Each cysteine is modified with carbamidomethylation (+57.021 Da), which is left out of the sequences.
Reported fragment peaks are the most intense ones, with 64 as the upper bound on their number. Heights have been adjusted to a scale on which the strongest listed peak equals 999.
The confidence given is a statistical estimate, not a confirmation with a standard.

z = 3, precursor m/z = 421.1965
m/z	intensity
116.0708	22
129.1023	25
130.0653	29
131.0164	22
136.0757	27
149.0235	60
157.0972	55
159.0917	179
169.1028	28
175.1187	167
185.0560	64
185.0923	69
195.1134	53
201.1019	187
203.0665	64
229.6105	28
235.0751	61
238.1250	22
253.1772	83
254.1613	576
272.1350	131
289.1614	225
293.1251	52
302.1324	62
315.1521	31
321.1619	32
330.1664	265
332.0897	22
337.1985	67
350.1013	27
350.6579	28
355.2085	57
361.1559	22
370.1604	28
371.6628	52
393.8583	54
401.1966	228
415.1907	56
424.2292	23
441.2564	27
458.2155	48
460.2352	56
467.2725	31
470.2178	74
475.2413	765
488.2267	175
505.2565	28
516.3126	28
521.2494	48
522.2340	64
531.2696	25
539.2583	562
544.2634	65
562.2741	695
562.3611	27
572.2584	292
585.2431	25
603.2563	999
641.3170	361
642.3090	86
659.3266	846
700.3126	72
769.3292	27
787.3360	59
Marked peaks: 175.1187 [y1], 289.1614 [y2], 475.2413 [y3], 238.1250 [y3²⁺], 562.2741 [y4], 659.3266 [y5], 330.1664 [y5²⁺], 254.1613 [b2], 401.1966 [b3], 201.1019 [b3²⁺], 488.2267 [b4], 603.2563 [b5], 302.1324 [b5²⁺], 700.3126 [b6], 350.6579 [b6²⁺], 787.3360 [b7], 272.1350 [y2-NH3], 458.2155 [y3-NH3], 229.6105 [y3-NH3²⁺], 544.2634 [y4-H2O], 641.3170 [y5-H2O], 321.1619 [y5-H2O²⁺], 337.1985 [b3-CH4SO], 424.2292 [b4-CH4SO], 470.2178 [b4-H2O], 539.2583 [b5-CH4SO], 585.2431 [b5-H2O], 293.1251 [b5-H2O²⁺], 769.3292 [b7-H2O], 460.2352 [a4], 415.1907 [precursor-H2O³⁺], 157.0972 [int PS-CO], 185.0560 [int SD-H2O], 185.0923 [int PS], 203.0665 [int SD], 235.0751 [int M[+15.9949]S], 332.0897 [int M[+15.9949]SD-H2O], 350.1013 [int M[+15.9949]SD], 159.0917 [imm. W]
Call: RPM[+15.9949]SDPSWNR, probability 0.99
Mods: oxidation on M3
Mass error: +0.6 ppm
Intensity explained: 86%
Protein's organism: Homo sapiens
Neutral mass: 1260.568 Da
Order not fixed by the main ion series: R1-P2

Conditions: Organism(s): Homo sapiens. The sample was digested using trypsin. Fragmentation by HCD.